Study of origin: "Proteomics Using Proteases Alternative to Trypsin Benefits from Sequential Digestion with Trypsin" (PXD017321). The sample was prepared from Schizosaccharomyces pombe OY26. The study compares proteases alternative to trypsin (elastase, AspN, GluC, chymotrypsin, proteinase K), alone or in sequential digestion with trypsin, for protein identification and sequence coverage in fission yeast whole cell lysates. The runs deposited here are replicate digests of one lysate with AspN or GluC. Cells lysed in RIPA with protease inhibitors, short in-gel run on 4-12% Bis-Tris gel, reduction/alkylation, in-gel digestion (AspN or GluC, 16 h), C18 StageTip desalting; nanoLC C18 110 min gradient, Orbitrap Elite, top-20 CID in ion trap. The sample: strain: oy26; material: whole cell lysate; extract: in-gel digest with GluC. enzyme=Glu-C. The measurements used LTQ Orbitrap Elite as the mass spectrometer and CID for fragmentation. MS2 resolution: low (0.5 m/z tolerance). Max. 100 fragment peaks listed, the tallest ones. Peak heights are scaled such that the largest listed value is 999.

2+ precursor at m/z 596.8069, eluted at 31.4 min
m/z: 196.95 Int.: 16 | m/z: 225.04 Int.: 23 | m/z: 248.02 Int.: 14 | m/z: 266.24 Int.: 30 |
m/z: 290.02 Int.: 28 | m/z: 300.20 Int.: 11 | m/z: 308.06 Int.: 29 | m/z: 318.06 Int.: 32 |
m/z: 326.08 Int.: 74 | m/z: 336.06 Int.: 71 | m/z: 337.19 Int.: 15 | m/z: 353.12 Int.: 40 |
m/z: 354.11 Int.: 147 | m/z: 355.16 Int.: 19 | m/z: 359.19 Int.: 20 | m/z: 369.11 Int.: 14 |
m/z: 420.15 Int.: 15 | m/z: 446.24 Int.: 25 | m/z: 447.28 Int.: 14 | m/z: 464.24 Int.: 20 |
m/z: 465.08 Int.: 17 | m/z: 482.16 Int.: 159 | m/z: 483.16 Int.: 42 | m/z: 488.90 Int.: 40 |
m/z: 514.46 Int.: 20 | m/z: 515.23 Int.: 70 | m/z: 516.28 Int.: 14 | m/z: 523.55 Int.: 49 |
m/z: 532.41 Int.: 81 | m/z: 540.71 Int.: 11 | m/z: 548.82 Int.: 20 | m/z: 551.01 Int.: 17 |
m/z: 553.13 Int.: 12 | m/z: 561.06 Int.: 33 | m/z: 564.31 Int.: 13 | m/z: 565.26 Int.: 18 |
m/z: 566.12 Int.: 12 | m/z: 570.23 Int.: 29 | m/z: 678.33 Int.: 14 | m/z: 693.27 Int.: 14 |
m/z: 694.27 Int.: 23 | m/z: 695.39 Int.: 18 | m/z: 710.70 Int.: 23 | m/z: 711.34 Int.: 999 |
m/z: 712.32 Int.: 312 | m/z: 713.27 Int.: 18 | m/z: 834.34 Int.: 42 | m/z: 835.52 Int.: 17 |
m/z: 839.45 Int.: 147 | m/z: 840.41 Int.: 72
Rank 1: (+42.01)-SSHKPVRPNE [secure, 99%]
Modifications: acetylation on the N-terminus; Precursor error: -0.3 ppm; Order taken from the database: P5-V6, P8-E10
Explained peaks: 326.08: a3 | 336.06: b3-H2O | 354.11: b3 | 355.16: b3 M+1 | 482.16: b4 | 483.16: b4 M+1 | 488.90: y8++ | 515.23: y4 | 516.28: y4 M+1 | 532.41: y9++ | 694.27: y6-NH3 | 711.34: y6 | 712.32: y6 M+1 | 834.34: b7 | 835.52: b7 M+1 | 839.45: y7 | 840.41: y7 M+1